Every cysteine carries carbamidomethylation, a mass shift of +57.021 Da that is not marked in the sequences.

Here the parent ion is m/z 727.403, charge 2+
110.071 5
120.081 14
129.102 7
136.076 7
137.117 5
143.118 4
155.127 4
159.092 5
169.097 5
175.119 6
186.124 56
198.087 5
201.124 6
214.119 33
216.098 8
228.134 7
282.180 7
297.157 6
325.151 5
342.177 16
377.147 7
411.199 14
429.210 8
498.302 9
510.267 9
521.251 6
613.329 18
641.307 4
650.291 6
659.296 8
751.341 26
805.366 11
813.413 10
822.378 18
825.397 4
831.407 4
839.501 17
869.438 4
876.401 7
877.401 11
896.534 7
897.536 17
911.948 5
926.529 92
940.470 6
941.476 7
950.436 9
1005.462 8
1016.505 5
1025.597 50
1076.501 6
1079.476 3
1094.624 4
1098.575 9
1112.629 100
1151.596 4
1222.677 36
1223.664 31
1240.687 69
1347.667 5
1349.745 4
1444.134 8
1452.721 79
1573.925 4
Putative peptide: NVQSVSIIDTELK[Label:13C(6)15N(2)] (0.99)
Modified residues: a heavy SILAC label on K13
Chemical formula: C56[13C]6H108N14[15N]2O23
Monoisotopic mass: 1452.7915 Da
Protein: Pachytene checkpoint protein 2 homolog (TRIP13, Q15645)
Stretches of unproven order: N1-V2, T10-L12
Identified fragments:
137.12 → y1-H2O
155.13 → y1
186.12 → a2
198.09 → int QS-H2O
201.12 → int SI
214.12 → b2
216.10 → int QS
228.13 → int VQ
325.15 → b3-NH3
342.18 → b3
411.20 → b4-H2O
429.21 → b4
498.30 → y4
510.27 → b5-H2O
613.33 → y5
839.50 → y7
926.53 → y8
1025.60 → y9
1094.62 → y10-H2O
1112.63 → y10
1222.68 → y11-H2O
1223.66 → y11-NH3
1240.69 → y11

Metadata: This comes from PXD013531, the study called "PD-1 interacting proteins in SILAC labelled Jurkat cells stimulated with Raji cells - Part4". organism=Homo sapiens. Sample details: strain: Jurkat T cells with heavy-labelled Raji B cells; material: PD-1-OST affinity-purified complexes from cell lysate; extract: Strep-Tactin affinity purification. Protease: trypsin. Acquisition instrument: Orbitrap Fusion Lumos. Fragments with a clear isotope pattern were recalculated as singly charged ions.